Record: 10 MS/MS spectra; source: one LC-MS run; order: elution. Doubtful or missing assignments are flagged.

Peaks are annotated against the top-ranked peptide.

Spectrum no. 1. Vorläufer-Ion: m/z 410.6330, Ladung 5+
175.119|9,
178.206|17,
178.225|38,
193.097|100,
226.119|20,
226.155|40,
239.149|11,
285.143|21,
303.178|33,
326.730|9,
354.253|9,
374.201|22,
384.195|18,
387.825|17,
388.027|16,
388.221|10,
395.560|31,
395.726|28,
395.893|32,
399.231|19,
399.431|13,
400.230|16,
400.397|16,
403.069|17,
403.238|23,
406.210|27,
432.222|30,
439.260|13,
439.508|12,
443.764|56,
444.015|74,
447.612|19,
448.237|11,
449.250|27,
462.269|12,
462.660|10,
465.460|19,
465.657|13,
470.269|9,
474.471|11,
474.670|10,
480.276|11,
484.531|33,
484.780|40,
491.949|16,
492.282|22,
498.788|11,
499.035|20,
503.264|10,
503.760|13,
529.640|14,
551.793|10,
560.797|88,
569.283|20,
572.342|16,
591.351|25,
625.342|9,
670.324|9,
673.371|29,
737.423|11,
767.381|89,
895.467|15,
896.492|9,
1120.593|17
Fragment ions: 175.12 (y1 +R), 303.18 (y2 +Q), 432.22 (y3 +E), 569.28 (y4 +H), 285.14 (y4²⁺), 670.32 (y5 +T), 767.38 (y6 +P), 384.20 (y6²⁺), 895.47 (y7 +K), 448.24 (y7²⁺), 1120.59 (y9 +PQ), 560.80 (y9²⁺), 374.20 (y9³⁺), 673.37 (y11²⁺ +PK), 449.25 (y11³⁺), 737.42 (y12²⁺ +K), 491.95 (y12³⁺), 529.64 (y13³⁺ +I), 399.23 (y15⁵⁺ +YK(gg)), 503.26 (y8-H2O²⁺), 503.76 (y8-NH3²⁺), 551.79 (y9-H2O²⁺), 193.10 (a2), 226.12 (int. PQ), 226.16 (int. KP), 354.25 (int. KPK), 406.21 (int. YK(gg)), 399.43 (y15⁵⁺ M+1), 492.28 (y12³⁺ M+1)
Rank 1: GYK(gg)IKPKPQKPTHEQR 55%; or GYKIK(gg)PKPQKPTHEQR 40%

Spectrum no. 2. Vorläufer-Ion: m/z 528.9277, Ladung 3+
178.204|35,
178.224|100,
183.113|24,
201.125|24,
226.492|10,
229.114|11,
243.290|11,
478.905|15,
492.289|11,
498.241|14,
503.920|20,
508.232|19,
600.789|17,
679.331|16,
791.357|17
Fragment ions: 791.36 (y7), 508.23 (y9²⁺ +SH), 201.13 (a2)
Rank 1: EVVK(gg)SHSPEEMAK 60%

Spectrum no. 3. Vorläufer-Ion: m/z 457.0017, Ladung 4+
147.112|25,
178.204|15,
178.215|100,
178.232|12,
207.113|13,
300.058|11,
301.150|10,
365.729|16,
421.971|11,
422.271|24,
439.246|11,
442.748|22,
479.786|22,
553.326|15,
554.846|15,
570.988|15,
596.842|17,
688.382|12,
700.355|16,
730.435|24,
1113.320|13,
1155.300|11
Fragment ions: 147.11 (y1 +K), 730.44 (y7), 365.73 (y7²⁺), 422.27 (y8²⁺ +L), 479.79 (y9²⁺ +D), 553.33 (y10²⁺ +F), 596.84 (y11²⁺ +S)
Rank 1: KDK(gg)FSFDLGKGEVIK 45%; or K(gg)DKFSFDLGKGEVIK 45%

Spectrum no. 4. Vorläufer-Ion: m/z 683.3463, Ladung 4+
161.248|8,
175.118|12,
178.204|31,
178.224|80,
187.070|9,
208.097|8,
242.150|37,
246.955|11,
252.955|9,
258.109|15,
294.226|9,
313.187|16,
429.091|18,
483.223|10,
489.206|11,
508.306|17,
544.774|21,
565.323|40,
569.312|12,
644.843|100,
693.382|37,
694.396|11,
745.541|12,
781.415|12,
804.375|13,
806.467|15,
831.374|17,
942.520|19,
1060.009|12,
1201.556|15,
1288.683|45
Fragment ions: 175.12 (y1 +R), 508.31 (y4 +PVH), 565.32 (y5 +G), 693.38 (y6 +Q), 806.47 (y7 +L), 1288.68 (y12), 644.84 (y12²⁺), 1060.01 (y19²⁺), 242.15 (b2 +IQ), 313.19 (b3 +A), 258.11 (int. AGE), 483.22 (int. PEGAQ)
Rank 1: IQAGEIGEMK(gg)DGVPEGAQLQGPVHR 90%
Precursor mass error: +0.2 ppm

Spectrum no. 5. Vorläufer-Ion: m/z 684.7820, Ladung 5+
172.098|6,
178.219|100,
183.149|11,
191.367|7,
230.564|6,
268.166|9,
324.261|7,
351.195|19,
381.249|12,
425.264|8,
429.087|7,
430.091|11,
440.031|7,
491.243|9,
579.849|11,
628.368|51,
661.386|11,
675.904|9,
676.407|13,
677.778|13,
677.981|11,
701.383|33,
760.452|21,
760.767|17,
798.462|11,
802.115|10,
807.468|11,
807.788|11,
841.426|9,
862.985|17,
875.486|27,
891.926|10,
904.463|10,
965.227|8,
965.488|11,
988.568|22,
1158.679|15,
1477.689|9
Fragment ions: 491.24 (y4), 701.38 (y6 +PI), 351.20 (y6²⁺), 268.17 (b3 +IGP), 798.46 (b14²⁺), 862.99 (b15²⁺ +E), 807.47 (b21³⁺), 904.46 (y16-NH3²⁺)
Rank 1: IGPK(gg)KPLPDHVSIVEPKDEILPTTPISEQK 35%; or IGPKK(gg)PLPDHVSIVEPKDEILPTTPISEQK 25%

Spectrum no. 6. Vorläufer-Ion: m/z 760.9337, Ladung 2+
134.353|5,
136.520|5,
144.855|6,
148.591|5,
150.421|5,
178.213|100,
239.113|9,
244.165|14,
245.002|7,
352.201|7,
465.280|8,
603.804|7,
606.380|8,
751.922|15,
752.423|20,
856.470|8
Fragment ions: 244.17 (y2 +PK), 856.47 (y8), 239.11 (b2 +HT), 352.20 (b3 +I), 465.28 (b4 +I), 751.92 (prec-H2O²⁺), 752.42 (prec-NH3²⁺)
Rank 1: HTIIISWGGVNVPK 90%
Precursor mass error: +1.1 ppm

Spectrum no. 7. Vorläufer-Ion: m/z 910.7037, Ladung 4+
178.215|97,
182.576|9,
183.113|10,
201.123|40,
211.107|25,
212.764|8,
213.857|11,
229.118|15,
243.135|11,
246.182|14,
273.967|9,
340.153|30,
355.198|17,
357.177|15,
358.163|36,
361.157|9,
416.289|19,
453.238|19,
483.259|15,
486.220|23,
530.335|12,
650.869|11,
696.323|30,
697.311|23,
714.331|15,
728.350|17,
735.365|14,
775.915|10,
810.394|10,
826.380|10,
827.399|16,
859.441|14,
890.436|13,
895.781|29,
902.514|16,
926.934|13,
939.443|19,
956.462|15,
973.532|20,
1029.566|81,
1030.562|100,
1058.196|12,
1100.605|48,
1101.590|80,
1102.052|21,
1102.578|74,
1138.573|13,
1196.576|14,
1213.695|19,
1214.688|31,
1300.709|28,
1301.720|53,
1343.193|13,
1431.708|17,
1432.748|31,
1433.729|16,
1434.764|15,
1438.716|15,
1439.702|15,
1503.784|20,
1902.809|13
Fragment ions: 246.18 (y2 +VK), 416.29 (y4 +GL), 530.34 (y5 +N), 1029.57 (y9), 1100.61 (y10 +A), 1213.70 (y11 +L), 1300.71 (y12 +S), 650.87 (y12²⁺), 859.44 (y17²⁺), 229.12 (b2 +EV), 358.16 (b3 +E), 714.33 (b6 +LNE), 827.40 (b7 +L), 956.46 (b8 +E), 1438.72 (b12), 211.11 (b2-H2O), 340.15 (b3-H2O), 453.24 (b4-H2O), 696.32 (b6-H2O), 697.31 (b6-NH3), 810.39 (b7-NH3), 939.44 (b8-NH3), 201.12 (a2), 355.20 (int. PEK), 357.18 (int. ELN), 361.16 (int. AAMS), 483.26 (int. PEKQ), 486.22 (int. ELNE), 1030.56 (y9 M+1)
Rank 1: EVELNELEPEKQPMNAASGAAMSLAGAEK(gg)NGLVK 90%
Precursor mass error: -1.7 ppm

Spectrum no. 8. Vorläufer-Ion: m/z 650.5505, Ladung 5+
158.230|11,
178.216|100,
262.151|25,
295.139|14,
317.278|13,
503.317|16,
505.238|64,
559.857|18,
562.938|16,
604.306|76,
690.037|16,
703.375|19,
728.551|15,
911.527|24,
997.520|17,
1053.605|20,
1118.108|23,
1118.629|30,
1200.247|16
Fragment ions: 262.15 (y2 +SR), 505.24 (y4 +QD), 604.31 (y5 +V), 703.38 (y6 +V), 503.32 (b9²⁺), 559.86 (b10²⁺ +L), 911.53 (b14²⁺)
Rank 1: LKPVHGLIFLFK(gg)WQPGEEPAGSVVQDSR 90%
Precursor mass error: +0.6 ppm

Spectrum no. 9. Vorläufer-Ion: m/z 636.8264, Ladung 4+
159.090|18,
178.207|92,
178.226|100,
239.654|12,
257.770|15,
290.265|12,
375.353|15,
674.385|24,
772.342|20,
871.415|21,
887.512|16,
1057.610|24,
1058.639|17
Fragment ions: 674.39 (y5), 887.51 (y7 +NV), 1057.61 (y9 +GL), 772.34 (b7), 871.42 (b8 +V), 159.09 (immonium W)
Rank 1: YMHSGPVVAMVWEGLNVVK(gg)TGR 60%

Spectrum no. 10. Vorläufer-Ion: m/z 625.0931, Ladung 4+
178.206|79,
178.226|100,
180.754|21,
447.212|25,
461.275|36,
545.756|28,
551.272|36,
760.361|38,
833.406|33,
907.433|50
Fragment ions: 760.36 (y6), 907.43 (y7 +F)
Rank 1: GLIDVKPLGVIWGK(gg)FSEFYSK 40%; or GLIDVK(gg)PLGVIWGKFSEFYSK 20%

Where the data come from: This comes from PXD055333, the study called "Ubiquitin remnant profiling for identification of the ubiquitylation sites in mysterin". The biological source of the sample is Homo sapiens. Experimental condition: strain: HEK293T; material: cells; genotype: mysterin RING finger and RZ finger mutant (H4014N/H4509A) overexpression; extract: K-ε-GG ubiquitin remnant peptide enrichment. The protease used was trypsin. Fragmentation was carried out by HCD, with Orbitrap Fusion Lumos as the instrument.